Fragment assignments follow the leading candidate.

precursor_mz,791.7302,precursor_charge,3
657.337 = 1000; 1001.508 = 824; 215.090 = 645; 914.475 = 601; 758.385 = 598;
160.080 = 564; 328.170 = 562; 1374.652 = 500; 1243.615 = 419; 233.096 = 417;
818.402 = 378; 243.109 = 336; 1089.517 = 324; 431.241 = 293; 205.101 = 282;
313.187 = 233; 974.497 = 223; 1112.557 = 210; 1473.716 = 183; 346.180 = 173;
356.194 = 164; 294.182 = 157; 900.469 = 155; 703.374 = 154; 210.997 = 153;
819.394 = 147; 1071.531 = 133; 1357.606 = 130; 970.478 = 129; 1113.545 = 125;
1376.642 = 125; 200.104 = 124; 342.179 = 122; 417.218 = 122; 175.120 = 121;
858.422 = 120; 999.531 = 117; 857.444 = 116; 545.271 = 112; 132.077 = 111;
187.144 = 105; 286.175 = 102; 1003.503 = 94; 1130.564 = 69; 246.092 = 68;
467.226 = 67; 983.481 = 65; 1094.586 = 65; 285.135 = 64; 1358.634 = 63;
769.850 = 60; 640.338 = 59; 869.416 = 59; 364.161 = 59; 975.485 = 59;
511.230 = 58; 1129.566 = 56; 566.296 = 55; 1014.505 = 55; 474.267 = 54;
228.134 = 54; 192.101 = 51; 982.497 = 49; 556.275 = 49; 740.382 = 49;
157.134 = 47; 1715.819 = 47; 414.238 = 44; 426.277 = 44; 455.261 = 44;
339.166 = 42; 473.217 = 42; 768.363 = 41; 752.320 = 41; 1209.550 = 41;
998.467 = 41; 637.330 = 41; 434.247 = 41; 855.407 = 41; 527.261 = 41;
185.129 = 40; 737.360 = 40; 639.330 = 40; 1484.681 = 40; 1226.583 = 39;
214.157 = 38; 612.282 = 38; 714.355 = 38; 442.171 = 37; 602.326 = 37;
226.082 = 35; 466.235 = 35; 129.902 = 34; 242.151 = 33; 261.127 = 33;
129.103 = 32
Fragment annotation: 294.182 y2, 431.241 y3, 657.337 y5, 758.385 y6, 914.475 y8, 1001.508 y9, 1129.566 y10, 1243.615 y11, 1374.652 y12, 1473.716 y13, 737.360 y13^2, 1715.819 y15, 858.422 y15^2, 1014.505 y18^2, 233.096 b2, 346.180 b3, 417.218 b4, 545.271 b5, 900.469 b8, 999.531 b9, 1130.564 b10, 129.103 y1-H2O, 639.330 y5-H2O, 970.478 y17-NH3^2, 328.170 b3-H2O, 527.261 b5-H2O, 982.497 b9-NH3, 1112.557 b10-H2O, 1113.545 b10-NH3, 205.101 a2, 157.134 int. LA-CO, 185.129 int. LA, 200.104 int. AQ, 214.157 int. QL-CO, 228.134 int. LN, 242.151 int. QL, 243.109 int. NQ, 246.092 int. MN, 285.135 int. HF, 286.175 int. TLA, 313.187 int. LAQ, 342.179 int. NQV, 356.194 int. QLN, 364.161 int. PEH, 414.238 int. TLAQ, 455.261 int. LNQV, 473.217 int. NQVM, 511.230 int. PEHF
Sequence: MTLAQLNQVMNQSGVTPEHFK - almost certain
Intensity explained: 65%; Bond coverage: 15 of 20; Protein match: Peptidyl-prolyl cis-trans isomerase, hypothetical (BruAb1_0703, Q57E56); Order taken from the database: M1-T2, N7-Q8, G14-V15, P17-E18, F20-K21

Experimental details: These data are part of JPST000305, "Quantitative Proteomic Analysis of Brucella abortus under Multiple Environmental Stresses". The sample material stems from Brucella abortus. Sample details: strain: 104-M; material: cells. The proteins had been digested by trypsin. Spectra from Q Exactive.